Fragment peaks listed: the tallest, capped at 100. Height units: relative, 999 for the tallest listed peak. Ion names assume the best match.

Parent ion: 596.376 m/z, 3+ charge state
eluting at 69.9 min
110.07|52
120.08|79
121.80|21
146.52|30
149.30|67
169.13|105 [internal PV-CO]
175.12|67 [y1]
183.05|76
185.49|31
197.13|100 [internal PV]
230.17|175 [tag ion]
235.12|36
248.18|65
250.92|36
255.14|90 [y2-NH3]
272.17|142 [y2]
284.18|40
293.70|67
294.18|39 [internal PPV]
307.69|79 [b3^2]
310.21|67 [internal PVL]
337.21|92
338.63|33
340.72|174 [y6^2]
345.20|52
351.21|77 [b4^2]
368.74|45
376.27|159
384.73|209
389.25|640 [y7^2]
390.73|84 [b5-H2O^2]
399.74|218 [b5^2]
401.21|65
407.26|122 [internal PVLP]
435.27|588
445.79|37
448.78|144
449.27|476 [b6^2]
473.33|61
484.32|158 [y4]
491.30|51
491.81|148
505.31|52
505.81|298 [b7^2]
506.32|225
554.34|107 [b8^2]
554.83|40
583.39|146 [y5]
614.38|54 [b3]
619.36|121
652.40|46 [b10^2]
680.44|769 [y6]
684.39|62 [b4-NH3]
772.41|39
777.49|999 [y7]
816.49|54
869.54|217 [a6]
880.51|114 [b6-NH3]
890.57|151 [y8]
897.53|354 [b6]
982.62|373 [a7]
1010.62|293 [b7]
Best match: [TMT6plex]-RVESPVLPPVLVPR (99%)
Molecular formula: C80[13C]4H144N21[15N]O20
Monoisotopic mass: 1786.1032 Da
Bonds covered: 10 of 13
Neutral mass: 1786.106 Da
Stretches of unproven order: R1-E3, L11-V12

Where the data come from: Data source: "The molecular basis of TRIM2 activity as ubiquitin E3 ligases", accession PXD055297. The study covers Homo sapiens and Mus musculus. The sample: method: TMT isobaric labelling, high pH reversed-phase fractionation, nanoLC-MS/MS DDA; fraction: fraction 3. Proteolysis: trypsin. Fragment ions were generated by HCD.